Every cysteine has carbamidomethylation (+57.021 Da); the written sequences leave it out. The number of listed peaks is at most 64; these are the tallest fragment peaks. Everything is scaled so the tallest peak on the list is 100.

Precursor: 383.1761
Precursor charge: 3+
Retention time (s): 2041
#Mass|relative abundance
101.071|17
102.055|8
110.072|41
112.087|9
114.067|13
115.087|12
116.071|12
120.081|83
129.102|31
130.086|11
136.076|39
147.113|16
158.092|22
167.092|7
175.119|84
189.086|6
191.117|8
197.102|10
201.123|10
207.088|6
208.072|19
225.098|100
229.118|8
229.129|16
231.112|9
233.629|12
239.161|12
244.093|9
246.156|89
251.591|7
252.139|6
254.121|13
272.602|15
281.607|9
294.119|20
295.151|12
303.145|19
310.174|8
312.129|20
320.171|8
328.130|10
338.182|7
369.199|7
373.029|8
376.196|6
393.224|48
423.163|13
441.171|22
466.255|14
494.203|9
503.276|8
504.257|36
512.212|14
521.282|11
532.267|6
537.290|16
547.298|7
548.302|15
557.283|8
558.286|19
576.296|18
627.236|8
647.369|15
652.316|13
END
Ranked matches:
  SHSEADQFAR - 99%
PTMs: none; Calculated monoisotopic mass: 1146.5054 Da; Precursor mass error: +0.9 ppm; Share of listed intensity explained: 59%; Cleavages seen: 8 of 9; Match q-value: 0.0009; Residues whose order the peaks leave open: S1-H2
Fragment annotation: [(101.071, "immonium Q"), (102.055, "immonium E"), (110.072, "immonium H"), (112.087, "immonium R-NH3"), (120.081, "immonium F"), (158.092, "y1-NH3"), (175.119, "y1"), (197.102, "a2"), (207.088, "b2-H2O"), (225.098, "b2"), (229.129, "y2-NH3"), (244.093, "internal DQ"), (246.156, "y2"), (294.119, "b3-H2O"), (312.129, "b3"), (376.196, "y3-NH3"), (393.224, "y3"), (423.163, "b4-H2O"), (441.171, "b4"), (494.203, "b5-H2O"), (504.257, "y4-NH3"), (512.212, "b5"), (521.282, "y4"), (627.236, "b6")]

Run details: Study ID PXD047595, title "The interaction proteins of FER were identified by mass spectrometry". The biological material was derived from Arabidopsis thaliana. Proteins were cut into peptides with trypsin. The peptide ions were fragmented by HCD; the mass spectrometer was Q Exactive Plus.